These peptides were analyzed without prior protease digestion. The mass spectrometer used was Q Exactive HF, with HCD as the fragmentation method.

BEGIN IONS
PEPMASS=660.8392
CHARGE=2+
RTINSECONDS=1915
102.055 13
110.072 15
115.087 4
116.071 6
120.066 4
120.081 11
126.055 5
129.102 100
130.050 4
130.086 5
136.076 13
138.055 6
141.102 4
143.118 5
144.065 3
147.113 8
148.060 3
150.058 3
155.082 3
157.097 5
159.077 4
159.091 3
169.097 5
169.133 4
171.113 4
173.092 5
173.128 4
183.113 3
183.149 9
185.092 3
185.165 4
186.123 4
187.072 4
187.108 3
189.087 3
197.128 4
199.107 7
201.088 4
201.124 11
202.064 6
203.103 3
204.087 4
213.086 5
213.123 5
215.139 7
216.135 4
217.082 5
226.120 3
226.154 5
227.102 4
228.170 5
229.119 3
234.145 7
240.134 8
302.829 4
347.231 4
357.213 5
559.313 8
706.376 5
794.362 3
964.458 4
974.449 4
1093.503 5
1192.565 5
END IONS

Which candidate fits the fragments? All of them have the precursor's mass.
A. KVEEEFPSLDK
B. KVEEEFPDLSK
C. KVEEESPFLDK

B. b and y ions that find a matching peak: 8 for A, 11 for B and 7 for C.

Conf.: firm, 99%
Peaks accounted for:
- imm E, 102.055
- imm F, 120.081
- y1-H2O+, 129.102
- y1-NH3+, 130.086
- y1+, 147.113
- y2-H2O+, 216.135
- b2+, 228.170
- y2+, 234.145
- y3+, 347.231
- b3+, 357.213
- y5+, 559.313
- y6+, 706.376
- y8+, 964.458
- b8+, 974.449
- y9+, 1093.503
- y10+, 1192.565